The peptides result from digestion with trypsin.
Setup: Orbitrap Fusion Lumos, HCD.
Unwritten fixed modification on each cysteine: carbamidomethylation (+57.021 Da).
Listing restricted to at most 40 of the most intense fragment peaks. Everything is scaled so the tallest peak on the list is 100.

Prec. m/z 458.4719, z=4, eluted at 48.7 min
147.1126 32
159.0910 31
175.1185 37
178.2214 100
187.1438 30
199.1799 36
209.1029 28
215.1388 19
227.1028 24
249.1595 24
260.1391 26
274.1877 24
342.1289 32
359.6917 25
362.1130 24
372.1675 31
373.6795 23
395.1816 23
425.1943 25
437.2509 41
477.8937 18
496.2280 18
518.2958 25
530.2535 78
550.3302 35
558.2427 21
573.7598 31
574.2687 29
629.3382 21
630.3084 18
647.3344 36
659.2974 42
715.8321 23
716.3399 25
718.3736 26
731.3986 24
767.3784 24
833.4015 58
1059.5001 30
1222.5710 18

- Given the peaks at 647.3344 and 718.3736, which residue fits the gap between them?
  The gap equals 71.0392 and corresponds to alanine (A), which has a residue mass of 71.0371.

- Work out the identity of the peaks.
  - y1+ +K, 147.1126
- y4+ +NKE, 518.2958
- y5+ +E, 647.3344
- y6+ +A, 718.3736
- y6++, 359.6917
- y7+ +D, 833.4015
- y9+ +PE, 1059.5001
- y9++, 530.2535
- y10+ +Y, 1222.5710
- y12++ +HA, 715.8321
- b2+ +LT, 215.1388
- y5-NH3+, 630.3084
- a2+, 187.1438
- int PED, 342.1289
- int HAY, 372.1675
- int WHA, 395.1816
- int TWH, 425.1943
- int TWHA, 496.2280
- int WHAY, 558.2427
- imm(W), 159.0910
- y12++ isotope, 716.3399

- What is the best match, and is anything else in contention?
  * LTWHAYPEDAENKEK (prob. 99%)

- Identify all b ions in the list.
  b2.

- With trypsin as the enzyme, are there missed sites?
  Cleavage was missed after K13, for a total of 1.

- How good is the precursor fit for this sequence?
  The theoretical value, m/z 458.4719, yields a relative error of 0.0 ppm.